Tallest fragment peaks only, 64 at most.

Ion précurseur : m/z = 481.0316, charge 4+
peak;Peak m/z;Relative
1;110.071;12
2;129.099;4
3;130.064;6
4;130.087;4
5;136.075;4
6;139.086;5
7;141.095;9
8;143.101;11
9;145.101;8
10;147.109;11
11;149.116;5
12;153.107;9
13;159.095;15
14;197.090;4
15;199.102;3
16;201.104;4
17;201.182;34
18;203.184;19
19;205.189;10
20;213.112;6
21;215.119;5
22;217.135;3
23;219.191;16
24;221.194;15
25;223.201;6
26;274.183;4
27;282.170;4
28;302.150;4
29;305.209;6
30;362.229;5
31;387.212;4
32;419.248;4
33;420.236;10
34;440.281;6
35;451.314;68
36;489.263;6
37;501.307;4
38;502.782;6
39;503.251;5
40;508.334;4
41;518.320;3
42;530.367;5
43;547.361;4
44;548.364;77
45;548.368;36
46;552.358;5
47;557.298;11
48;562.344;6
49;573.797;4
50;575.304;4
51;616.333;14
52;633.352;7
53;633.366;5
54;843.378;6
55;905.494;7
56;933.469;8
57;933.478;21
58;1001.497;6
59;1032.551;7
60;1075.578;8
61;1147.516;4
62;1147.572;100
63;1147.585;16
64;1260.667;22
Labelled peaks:
  159.095 Imm-W
  305.209 whole tag
  362.229 b1+
  451.314 y1+
  501.307 b2-NH3+
  548.368 y2+
  616.333 b3-NH3+
  633.366 b3+
  933.478 b5+
  1032.551 b6+
  1147.585 b7+
  1260.667 b8+
Sequence: [+304.2054]-GRDWNVDLIPK[+304.2054] - very strong
Calculated monoisotopic mass: 1920.1043 Da | Precursor mass error: -3.6 ppm | Matched intensity: 29% | Bonds covered: 8 of 10 | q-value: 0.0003 | Order taken from the database: R2-D3, W4-N5

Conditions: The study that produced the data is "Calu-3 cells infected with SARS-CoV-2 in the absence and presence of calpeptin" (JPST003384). organism=Homo sapiens. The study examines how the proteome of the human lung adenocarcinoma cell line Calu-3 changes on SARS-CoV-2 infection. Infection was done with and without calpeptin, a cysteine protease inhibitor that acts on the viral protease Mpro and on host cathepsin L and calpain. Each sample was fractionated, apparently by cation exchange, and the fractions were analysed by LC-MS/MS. Recorded for this sample: strain: Calu-3; material: cells. Peptides were produced with trypsin as the protease. Run on TripleTOF 5600.